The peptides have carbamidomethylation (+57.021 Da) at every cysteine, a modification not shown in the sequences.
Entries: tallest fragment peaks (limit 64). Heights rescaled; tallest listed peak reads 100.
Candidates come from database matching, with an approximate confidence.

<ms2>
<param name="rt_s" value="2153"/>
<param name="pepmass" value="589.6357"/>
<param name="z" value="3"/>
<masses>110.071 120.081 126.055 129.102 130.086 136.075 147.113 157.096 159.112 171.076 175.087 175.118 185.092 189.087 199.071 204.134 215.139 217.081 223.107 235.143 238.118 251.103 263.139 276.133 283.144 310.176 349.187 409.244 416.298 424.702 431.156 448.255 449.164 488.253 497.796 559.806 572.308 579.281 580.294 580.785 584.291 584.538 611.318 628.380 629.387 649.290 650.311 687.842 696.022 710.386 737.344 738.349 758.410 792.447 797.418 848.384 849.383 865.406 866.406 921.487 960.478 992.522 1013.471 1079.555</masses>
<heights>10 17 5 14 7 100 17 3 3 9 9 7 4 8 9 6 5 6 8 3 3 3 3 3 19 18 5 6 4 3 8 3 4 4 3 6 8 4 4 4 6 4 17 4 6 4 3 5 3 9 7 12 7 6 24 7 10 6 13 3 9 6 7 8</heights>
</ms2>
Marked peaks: 175.118 y1 +R; 559.806 y10(2+); 263.139 b2 +VY; 649.290 b5 +RDD; 488.253 b8(2+) +IGR; 580.785 b10(2+) +NA; 687.842 b12(2+) +VD; 235.143 a2; 120.081 Imm-F; 136.075 Imm-Y
Potential peptides:
- VYRDDIGRNAVDAFR (prob. 90%)
Chemical formula: C76H119N25O24
Monoisotopic mass: 1765.8860 Da
Mass error: -0.4 ppm
Intensity explained: 28%
Backbone bonds with an ion: 6 of 14
Stretches of unproven order: V1-Y2, R3-D5, I6-R8, N9-A10, V11-D12, A13-F14

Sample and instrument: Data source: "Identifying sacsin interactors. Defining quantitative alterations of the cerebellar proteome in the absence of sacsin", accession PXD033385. Species in the dataset: Homo sapiens and Mus musculus. Sample conditions: strain: C57BL/6; material: cerebellum; genotype: wild type; extract: whole tissue lysate (8 M urea); method: Orbitrap Exploris 480. The proteins underwent trypsin digestion. How were the ions fragmented? By HCD.